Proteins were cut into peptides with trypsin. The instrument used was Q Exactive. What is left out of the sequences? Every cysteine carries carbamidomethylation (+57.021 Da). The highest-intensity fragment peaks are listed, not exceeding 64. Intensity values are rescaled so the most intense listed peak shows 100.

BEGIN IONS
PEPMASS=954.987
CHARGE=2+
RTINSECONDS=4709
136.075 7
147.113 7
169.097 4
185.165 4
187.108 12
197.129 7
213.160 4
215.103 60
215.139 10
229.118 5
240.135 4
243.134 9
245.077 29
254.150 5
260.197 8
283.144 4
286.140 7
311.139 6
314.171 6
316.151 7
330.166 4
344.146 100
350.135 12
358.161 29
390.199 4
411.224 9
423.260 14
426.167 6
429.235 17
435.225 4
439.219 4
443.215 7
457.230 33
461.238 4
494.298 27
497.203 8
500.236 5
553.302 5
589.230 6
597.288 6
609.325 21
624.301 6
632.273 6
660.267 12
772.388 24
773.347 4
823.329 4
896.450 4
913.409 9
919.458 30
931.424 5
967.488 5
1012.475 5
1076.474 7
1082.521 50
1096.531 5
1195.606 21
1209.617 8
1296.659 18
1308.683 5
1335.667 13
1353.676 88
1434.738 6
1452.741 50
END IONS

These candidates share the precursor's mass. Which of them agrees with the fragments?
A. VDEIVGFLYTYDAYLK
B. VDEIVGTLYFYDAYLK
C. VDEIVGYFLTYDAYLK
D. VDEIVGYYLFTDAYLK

VDEIVGTLYFYDAYLK, labeled B. Compare the matched b and y ions: 12 for A, 15 for B, 12 for C and 11 for D.

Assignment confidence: 99%
Matched peaks: 136.08 -> Y immonium; 147.11 -> y1; 185.17 -> internal IV-CO; 187.11 -> a2; 197.13 -> internal TL-H2O; 213.16 -> internal IV; 215.10 -> b2; 215.14 -> internal TL; 243.13 -> internal EI; 245.08 -> internal DE; 260.20 -> y2; 283.14 -> internal YF-CO; 311.14 -> internal YF; 316.15 -> a3; 344.15 -> b3; 350.14 -> internal YDA; 358.16 -> internal DEI; 423.26 -> y3; 426.17 -> internal FYD; 429.24 -> a4; 435.23 -> internal GTLY; 439.22 -> b4-H2O; 457.23 -> b4; 494.30 -> y4; 497.20 -> internal FYDA; 589.23 -> internal YFYD; 609.33 -> y5; 772.39 -> y6; 896.45 -> y15-H2O++; 919.46 -> y7; 1082.52 -> y8; 1195.61 -> y9; 1296.66 -> y10; 1335.67 -> y11-H2O; 1353.68 -> y11; 1434.74 -> y12-H2O; 1452.74 -> y12
Probable co-eluting peptide: DLGVDVVIEATGIYANEK/2 at m/z 953.50, with 229.12 -> b2; 286.14 -> b3; 390.20 -> y3; 461.24 -> y4; 500.24 -> b5; 624.30 -> y5